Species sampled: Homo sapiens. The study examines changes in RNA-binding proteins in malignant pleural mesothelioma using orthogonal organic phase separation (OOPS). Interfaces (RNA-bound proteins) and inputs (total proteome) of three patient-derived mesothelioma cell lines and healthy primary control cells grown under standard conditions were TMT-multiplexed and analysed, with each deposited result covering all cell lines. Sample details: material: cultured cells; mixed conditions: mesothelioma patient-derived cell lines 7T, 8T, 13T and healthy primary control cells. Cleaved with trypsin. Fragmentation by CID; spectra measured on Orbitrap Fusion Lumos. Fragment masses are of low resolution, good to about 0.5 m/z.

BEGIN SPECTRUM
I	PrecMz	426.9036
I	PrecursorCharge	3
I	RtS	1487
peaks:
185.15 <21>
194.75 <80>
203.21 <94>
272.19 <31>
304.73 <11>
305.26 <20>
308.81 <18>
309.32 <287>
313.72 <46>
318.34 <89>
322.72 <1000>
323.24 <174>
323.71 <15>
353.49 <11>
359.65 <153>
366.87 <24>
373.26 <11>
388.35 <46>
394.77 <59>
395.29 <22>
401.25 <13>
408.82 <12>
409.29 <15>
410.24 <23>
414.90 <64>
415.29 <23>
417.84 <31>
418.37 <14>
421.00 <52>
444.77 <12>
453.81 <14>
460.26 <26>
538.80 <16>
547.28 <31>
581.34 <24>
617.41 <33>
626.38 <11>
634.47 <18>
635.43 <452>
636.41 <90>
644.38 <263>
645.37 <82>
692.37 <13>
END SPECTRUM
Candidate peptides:
* DSK[TMTpro]PSSTPR, firm, 99%
Modifications: a TMTpro tag on K3 | Molecular formula: C47[13C]7H92N14[15N]2O19 | Monoisotopic mass: 1277.6900 Da | Bond coverage: 5 of 8 | Source protein: Nucleophosmin (NPM1, P06748) | Residues: 213-221 | Organism: Homo sapiens | Observed mass: 1277.689 Da | Order not fixed by the main ion series: D1-S2, S6-T7, P8-R9
Peaks accounted for:
272.19 y2
460.26 y4
547.28 y5
644.38 y6
322.72 y6^2
359.65 y7^3
203.21 b2
635.43 b3
318.34 b3^2
366.87 b4^2
410.24 b5^2
313.72 y6-H2O^2
185.15 b2-H2O
617.41 b3-H2O
309.32 b3-H2O^2
636.41 b3+i
645.37 y6+i